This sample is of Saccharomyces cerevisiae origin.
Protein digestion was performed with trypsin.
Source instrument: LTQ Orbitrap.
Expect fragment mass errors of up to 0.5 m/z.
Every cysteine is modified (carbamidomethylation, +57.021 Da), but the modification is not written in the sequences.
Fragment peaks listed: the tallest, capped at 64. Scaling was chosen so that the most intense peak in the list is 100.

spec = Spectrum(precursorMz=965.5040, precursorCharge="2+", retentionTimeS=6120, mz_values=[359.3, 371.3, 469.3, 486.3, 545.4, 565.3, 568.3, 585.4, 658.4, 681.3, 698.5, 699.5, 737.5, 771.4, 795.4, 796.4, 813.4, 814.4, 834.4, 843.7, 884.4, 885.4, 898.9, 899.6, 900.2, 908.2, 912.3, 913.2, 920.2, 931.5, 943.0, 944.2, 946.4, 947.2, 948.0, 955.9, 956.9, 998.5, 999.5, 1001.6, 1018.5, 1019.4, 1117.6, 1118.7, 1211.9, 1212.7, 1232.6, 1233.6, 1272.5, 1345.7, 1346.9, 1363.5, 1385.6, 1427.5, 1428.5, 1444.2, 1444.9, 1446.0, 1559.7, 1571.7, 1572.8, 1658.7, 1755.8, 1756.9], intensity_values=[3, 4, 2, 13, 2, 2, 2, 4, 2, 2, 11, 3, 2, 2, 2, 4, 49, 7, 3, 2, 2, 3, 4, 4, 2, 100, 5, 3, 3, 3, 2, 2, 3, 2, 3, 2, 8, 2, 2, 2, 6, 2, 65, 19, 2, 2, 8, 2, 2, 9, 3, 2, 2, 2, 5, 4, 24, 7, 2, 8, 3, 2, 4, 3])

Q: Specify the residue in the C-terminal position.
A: Arginine (R)

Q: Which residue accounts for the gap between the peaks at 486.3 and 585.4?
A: The spacing comes out at 99.1. That corresponds to valine (V), residue mass 99.1.

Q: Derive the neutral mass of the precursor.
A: 1928.993 Da, calculated as (m/z − 1.00728) × 2.

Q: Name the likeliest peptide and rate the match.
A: {"DRVDVIDVSCIIGEAIR": "99%"}

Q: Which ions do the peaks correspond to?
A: 359.3 y3; 371.3 b3; 469.3 b4-NH3; 486.3 b4; 545.4 y5; 568.3 b5-NH3; 585.4 b5; 658.4 y6; 698.5 b6; 699.5 b6 M+1; 771.4 y7; 795.4 b7-H2O; 796.4 b7-NH3; 813.4 b7; 814.4 b7 M+1; 908.2 y16²⁺; 912.3 b8; 913.2 b8 M+1; 931.5 y8; 1018.5 y9; 1019.4 y9 M+1; 1117.6 y10; 1118.7 y10 M+1; 1232.6 y11; 1233.6 y11 M+1; 1345.7 y12; 1346.9 y12 M+1; 1385.6 b12; 1444.9 y13; 1446.0 y13 M+1; 1571.7 b14; 1572.8 b14 M+1; 1658.7 y15; 1755.8 b16; 1756.9 b16 M+1

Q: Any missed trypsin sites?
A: Count: 1. Location: after R2.